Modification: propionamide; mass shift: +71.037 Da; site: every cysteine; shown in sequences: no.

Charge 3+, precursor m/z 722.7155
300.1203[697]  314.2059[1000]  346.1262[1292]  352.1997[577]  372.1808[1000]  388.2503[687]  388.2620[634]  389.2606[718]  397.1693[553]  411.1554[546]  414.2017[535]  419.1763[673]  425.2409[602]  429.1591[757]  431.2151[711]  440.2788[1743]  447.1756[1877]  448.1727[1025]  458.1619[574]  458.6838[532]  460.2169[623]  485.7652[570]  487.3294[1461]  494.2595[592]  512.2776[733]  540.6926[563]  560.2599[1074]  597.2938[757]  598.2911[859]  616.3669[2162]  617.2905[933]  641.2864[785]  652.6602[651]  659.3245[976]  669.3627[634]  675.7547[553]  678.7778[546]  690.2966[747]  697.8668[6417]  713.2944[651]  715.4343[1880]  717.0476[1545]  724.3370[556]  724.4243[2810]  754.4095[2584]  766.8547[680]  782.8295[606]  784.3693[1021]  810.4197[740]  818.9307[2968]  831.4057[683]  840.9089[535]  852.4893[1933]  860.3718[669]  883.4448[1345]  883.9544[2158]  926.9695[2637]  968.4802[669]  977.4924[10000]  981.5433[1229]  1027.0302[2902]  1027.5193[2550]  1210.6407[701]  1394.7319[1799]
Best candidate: IVTSEELGQDLEHVEVLQK - firm, 99%
Mods: none
Theoretical neutral mass: 2165.1216 Da
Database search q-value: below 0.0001
Protein match: Spectrin alpha chain, non-erythrocytic 1 (SPTAN1, Q13813)
Position in protein: 171-189
Organism: Homo sapiens
Order not shown by the fragments: Q9-L11, L17-K19
Fragment ions: y3 (388.25), y4 (487.33), y5 (616.37), y6 (715.43), y7 (852.49), y8 (981.54), y11++ (669.36), y12 (1394.73), y12++ (697.87), y13++ (754.41), y14++ (818.93), y15++ (883.44), y16++ (926.97), y17++ (977.49), y18++ (1027.03), b3 (314.21), b6 (659.32), y14-NH3++ (810.42), y17-H2O++ (968.48), b5-H2O (512.28), b15-H2O++ (831.41), parent-NH3+++ (717.05), internal-SEE (346.13), internal-LGQD (414.20), internal-TSEE (447.18), y15++ iso1 (883.95)

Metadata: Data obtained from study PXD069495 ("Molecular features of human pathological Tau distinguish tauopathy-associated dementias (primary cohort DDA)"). organism=Homo sapiens. Sample conditions: material: cerebral cortex; clinical group: chronic traumatic encephalopathy; extract: sarkosyl-insoluble fraction. The protease here was trypsin. Recorded on timsTOF Pro.